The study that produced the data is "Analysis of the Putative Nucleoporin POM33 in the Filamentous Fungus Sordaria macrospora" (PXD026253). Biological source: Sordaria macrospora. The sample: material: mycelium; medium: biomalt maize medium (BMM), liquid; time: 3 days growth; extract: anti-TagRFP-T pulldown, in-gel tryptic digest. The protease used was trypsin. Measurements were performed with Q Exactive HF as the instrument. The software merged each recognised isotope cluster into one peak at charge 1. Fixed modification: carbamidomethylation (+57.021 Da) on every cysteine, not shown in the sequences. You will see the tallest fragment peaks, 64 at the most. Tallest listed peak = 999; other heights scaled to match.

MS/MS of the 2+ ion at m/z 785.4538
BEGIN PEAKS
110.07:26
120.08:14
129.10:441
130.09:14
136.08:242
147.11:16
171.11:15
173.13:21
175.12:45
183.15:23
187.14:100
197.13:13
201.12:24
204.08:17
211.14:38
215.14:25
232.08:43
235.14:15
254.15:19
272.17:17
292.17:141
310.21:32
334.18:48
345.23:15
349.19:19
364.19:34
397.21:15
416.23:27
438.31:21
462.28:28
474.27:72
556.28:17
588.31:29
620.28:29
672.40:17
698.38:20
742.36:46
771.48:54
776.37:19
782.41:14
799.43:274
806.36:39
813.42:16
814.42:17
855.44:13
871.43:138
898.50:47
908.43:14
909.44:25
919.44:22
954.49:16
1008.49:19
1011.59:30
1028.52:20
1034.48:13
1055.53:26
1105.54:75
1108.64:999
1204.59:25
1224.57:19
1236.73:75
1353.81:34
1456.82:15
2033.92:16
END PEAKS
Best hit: LGYKPLVPLDEAVR - confident
Mods: none | Elemental formula: C73H120N18O20 | Calculated monoisotopic mass: 1568.8926 Da | Precursor error: +0.3 ppm | Matched intensity: 60% | Backbone bonds with an ion: 10 of 13 | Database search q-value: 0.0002 | From protein: Sterol-4-alpha-carboxylate 3-dehydrogenase ERG26, decarboxylating (SMACR_04350, A0A8S9A1X7) | Location: 343-356 | Taxon: Sordaria macrospora | Observed mass: 1568.893 Da | Stretches of unproven order: P8-D10, A12-V13
Annotation:
ion	m/z
Y immonium	136.08
b2	171.11
y1	175.12
internal PL-CO	183.15
internal VP	197.13
internal PL	211.14
internal YK	292.17
internal PLV	310.21
b3	334.18
y3	345.23
internal GYK	349.19
internal KPLV	438.31
b4	462.28
y4	474.27
b6	672.40
b13++	698.38
b7	771.48
y7-NH3	782.41
y7	799.43
y8	898.50
y9	1011.59
y10	1108.64
y11	1236.73
y13	1456.82